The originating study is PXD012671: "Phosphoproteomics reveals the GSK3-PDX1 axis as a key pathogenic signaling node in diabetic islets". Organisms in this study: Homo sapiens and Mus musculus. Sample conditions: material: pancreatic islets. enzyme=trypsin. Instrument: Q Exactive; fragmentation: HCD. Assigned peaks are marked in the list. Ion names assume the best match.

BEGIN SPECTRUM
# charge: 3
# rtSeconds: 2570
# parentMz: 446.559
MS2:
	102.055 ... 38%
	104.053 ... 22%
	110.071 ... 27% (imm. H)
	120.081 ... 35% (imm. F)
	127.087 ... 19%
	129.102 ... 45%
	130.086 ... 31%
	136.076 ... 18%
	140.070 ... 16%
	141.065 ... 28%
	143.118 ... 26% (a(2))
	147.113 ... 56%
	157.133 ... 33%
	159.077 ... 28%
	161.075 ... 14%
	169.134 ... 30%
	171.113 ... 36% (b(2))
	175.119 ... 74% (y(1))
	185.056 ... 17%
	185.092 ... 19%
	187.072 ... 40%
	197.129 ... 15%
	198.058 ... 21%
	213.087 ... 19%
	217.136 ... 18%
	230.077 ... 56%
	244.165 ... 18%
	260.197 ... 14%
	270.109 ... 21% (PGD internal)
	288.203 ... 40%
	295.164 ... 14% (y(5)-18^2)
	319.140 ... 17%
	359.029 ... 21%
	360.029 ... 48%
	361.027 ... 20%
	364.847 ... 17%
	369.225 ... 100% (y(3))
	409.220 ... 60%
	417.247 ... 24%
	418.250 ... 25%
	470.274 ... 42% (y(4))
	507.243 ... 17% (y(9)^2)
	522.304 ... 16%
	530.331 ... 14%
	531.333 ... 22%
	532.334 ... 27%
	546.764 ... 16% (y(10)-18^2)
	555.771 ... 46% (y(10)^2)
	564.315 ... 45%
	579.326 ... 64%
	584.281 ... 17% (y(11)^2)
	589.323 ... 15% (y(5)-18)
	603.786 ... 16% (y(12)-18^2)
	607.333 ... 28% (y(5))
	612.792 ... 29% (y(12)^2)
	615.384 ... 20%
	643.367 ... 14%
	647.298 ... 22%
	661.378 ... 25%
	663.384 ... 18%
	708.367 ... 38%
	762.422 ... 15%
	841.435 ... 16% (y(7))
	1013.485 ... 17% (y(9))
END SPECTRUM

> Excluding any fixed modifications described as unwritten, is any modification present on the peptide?
The answer is no.

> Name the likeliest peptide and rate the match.
LGGPGDSFHTPPR, almost certain